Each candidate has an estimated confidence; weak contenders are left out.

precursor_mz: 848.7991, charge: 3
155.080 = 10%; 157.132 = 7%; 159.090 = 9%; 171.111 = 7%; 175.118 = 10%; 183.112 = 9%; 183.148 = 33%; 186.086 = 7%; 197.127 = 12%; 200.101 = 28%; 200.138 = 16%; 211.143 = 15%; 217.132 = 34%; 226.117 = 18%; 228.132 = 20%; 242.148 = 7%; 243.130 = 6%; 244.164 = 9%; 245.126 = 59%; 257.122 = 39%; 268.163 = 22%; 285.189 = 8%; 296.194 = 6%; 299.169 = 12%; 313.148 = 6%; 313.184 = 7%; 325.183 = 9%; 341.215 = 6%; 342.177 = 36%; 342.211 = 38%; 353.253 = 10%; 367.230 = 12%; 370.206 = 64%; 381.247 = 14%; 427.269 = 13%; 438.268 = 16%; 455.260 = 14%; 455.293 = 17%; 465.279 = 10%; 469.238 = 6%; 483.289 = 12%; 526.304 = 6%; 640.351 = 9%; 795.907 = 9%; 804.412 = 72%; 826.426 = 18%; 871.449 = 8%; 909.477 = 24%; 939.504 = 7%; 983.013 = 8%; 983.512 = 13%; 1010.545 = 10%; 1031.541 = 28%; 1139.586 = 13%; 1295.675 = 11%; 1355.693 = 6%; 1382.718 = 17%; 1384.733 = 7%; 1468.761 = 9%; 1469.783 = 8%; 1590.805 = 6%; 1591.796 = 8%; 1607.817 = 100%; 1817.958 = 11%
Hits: {"GAAIGIPFPIPQSGVEAIWNHTLR": "firm, 99%"}
Mods: none; Elemental formula: C118H182N32O31; Monoisotopic mass: 2543.3649 Da; Mass error: +4.2 ppm; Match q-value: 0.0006; Observed mass: 2543.375 Da; Residues whose order the peaks leave open: G1-A3, P9-I10, P11-Q12, G14-V15, H21-L23
Ion assignments:
159.090  imm. W
171.111  int. IG
175.118  y1
183.148  int. IP-CO
200.101  b3
211.143  int. IP
217.132  int. PF-CO
226.117  int. PQ
242.148  int. AIG
245.126  int. PF
268.163  int. GIP
285.189  a4
313.148  int. PQS
313.184  b4
342.177  int. PFP
342.211  a5
370.206  b5
381.247  int. IGIP
455.260  int. IPFP
455.293  a6
465.279  b6-H2O
469.238  int. PQSGV
483.289  b6
526.304  y4
640.351  y5
795.907  y14-NH3^2
804.412  y14^2
826.426  y6
909.477  y16^2
939.504  y7
983.013  y17^2
983.512  y17^2+i
1010.545  y8
1031.541  y18^2
1139.586  y9
1295.675  y11
1382.718  y12
1607.817  y14
1817.958  y16

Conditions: Digestion enzyme: trypsin. MS instrument: Q Exactive.